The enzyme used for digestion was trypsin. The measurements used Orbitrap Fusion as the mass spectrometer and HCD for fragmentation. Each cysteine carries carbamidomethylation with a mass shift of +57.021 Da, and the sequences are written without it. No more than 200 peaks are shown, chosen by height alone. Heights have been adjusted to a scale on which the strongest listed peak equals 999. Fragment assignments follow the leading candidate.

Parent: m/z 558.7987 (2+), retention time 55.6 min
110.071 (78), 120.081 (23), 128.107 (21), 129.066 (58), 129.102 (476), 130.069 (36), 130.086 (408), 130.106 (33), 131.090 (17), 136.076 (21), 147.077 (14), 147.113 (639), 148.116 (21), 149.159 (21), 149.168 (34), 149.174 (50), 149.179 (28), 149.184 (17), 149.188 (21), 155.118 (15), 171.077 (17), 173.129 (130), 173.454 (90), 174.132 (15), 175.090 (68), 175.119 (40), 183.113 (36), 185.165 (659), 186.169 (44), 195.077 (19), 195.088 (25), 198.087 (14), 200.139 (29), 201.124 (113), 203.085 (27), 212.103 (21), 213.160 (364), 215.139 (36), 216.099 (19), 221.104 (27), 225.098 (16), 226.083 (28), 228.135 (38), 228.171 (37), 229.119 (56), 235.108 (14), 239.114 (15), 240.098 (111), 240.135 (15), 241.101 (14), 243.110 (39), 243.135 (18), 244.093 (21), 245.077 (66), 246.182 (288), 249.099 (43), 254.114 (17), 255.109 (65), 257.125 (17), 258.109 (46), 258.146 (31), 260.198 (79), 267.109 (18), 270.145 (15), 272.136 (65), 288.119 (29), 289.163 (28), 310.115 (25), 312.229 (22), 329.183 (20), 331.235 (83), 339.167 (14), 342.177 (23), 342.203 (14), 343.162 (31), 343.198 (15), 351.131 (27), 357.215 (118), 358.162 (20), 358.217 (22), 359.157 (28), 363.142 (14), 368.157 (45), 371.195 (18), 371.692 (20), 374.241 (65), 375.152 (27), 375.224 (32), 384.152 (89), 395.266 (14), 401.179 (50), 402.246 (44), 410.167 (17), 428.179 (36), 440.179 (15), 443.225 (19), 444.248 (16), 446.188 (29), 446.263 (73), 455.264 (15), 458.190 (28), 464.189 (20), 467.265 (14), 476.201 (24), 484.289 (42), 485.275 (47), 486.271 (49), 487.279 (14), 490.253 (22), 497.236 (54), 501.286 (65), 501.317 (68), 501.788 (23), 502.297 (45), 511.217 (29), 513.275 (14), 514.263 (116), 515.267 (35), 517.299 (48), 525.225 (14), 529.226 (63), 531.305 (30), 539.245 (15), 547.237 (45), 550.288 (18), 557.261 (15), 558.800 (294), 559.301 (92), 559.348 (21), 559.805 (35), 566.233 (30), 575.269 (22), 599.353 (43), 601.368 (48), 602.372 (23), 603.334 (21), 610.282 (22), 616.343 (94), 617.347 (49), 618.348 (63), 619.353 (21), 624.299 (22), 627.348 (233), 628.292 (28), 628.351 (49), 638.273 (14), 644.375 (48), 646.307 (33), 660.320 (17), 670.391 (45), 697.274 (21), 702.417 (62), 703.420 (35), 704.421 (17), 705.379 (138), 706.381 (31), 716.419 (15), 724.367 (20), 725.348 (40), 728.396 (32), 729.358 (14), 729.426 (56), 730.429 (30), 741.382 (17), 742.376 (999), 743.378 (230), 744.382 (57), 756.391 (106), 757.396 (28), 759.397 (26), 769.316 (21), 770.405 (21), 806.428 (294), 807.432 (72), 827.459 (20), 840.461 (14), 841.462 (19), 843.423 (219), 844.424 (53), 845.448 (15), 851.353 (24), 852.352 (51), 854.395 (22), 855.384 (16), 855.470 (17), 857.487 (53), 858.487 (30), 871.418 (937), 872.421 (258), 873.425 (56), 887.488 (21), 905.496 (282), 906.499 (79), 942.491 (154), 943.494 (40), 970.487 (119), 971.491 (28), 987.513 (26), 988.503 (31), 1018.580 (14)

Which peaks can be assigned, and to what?
129.102	y1-H2O
130.086	y1-NH3
130.106	y1-H2O+i
131.090	y1-NH3+i
147.113	y1
148.116	y1+i
201.124	int(LD-CO)
215.139	int(EI-CO)
228.171	y2-H2O
229.119	int(LD)
243.135	int(EI)
245.077	int(DE)
246.182	y2
255.109	b2-NH3
272.136	b2
342.203	int(ILD)
357.215	y3-H2O
358.162	int(LDE)
358.217	y3-H2O+i
371.692	b6(2+)
375.224	y3
384.152	b3-NH3
401.179	b3
486.271	a4
487.279	a4+i
490.253	y4
497.236	b4-NH3
501.286	y8(2+)
501.788	y8(2+)+i
514.263	b4
515.267	b4+i
550.288	precursor-NH3(2+)
558.800	precursor(2+)
559.301	precursor(2+)+i
559.805	precursor(2+)+2i
599.353	a5
603.334	y5
627.348	b5
628.351	b5+i
716.419	y6
724.367	b6-H2O
725.348	b6-NH3
742.376	b6
743.378	b6+i
744.382	b6+2i
827.459	y7-H2O
843.423	a7
844.424	a7+i
854.395	b7-NH3
871.418	b7
872.421	b7+i
873.425	b7+2i
942.491	a8
943.494	a8+i
970.487	b8
971.491	b8+i

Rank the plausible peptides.
DREILDEVK
Match confidence: 99%
Apparently also in the isolation window: VIVTSTADAIK, 2+, precursor 559.33. Ions: b2 213.160, y2 260.198, b3 312.229, y3 331.235, y4 446.263, y5 517.299, y6 618.348, y7 705.379, y8 806.428, y9 905.496, y10 1018.580